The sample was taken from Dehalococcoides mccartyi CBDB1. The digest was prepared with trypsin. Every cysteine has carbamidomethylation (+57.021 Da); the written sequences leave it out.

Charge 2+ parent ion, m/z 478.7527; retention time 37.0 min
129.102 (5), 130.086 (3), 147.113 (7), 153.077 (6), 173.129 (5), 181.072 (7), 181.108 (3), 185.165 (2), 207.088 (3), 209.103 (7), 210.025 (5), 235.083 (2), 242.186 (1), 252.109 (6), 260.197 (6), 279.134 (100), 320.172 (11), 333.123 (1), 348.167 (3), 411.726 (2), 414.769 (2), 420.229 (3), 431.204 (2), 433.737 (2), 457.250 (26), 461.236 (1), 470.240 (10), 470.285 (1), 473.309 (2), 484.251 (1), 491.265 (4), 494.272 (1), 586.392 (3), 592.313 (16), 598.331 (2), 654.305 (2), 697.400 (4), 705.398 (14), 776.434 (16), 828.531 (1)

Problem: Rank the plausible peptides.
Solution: (carb)-HALTACLK
Confidence: probable, 90%

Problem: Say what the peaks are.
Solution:
m/z 147.113: y1
m/z 260.197: y2
m/z 420.229: y3
m/z 491.265: y4
m/z 592.313: y5
m/z 705.398: y6
m/z 776.434: y7
m/z 181.072: b1
m/z 252.109: b2
m/z 129.102: y1-H2O
m/z 130.086: y1-NH3
m/z 242.186: y2-H2O
m/z 153.077: a1
m/z 470.240: parent-NH3²⁺
m/z 333.123: int(TAC)

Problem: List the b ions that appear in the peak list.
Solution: b1 and b2.